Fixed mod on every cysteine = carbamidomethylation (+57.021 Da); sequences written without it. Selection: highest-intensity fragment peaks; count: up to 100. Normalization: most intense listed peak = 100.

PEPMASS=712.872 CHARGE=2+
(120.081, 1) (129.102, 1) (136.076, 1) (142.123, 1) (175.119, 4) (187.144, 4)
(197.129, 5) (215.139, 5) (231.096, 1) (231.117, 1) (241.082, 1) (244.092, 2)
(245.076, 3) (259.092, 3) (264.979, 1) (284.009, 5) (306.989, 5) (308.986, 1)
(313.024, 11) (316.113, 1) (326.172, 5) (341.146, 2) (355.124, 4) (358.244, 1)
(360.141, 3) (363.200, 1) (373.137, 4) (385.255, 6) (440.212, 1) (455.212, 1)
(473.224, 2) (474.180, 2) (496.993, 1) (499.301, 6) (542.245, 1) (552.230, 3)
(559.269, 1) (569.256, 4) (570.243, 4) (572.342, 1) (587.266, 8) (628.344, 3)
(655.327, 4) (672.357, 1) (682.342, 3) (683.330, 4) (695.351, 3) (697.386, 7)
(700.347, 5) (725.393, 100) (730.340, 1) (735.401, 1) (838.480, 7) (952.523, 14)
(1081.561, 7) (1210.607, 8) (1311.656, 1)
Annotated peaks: [(175.119, "y_1"), (385.255, "y_3"), (499.301, "y_4"), (628.344, "y_5"), (725.393, "y_6"), (363.200, "y_6^2"), (838.480, "y_7"), (952.523, "y_8"), (1081.561, "y_9"), (1210.607, "y_10"), (1311.656, "y_11"), (215.139, "b_2"), (473.224, "b_4"), (587.266, "b_5"), (700.347, "b_6"), (197.129, "b_2-18"), (326.172, "b_3-18"), (455.212, "b_4-18"), (569.256, "b_5-18"), (570.243, "b_5-17"), (682.342, "b_6-18"), (683.330, "b_6-17"), (187.144, "a_2"), (559.269, "a_5"), (672.357, "a_6"), (231.096, "TE internal"), (241.082, "EE-18 internal"), (244.092, "EN internal"), (259.092, "EE internal"), (341.146, "PEN internal"), (355.124, "EEN-18 internal"), (360.141, "TEE internal"), (373.137, "EEN internal"), (474.180, "TEEN internal")]
Top candidate: LTEENIPENPLR [0.99]
Formula: C61H101N17O22
Cleavages seen: 10 of 11
Species: Homo sapiens
Order not fixed by the main ion series: P10-L11

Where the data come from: The origin of the sample is Homo sapiens. The peptide ions were fragmented by HCD.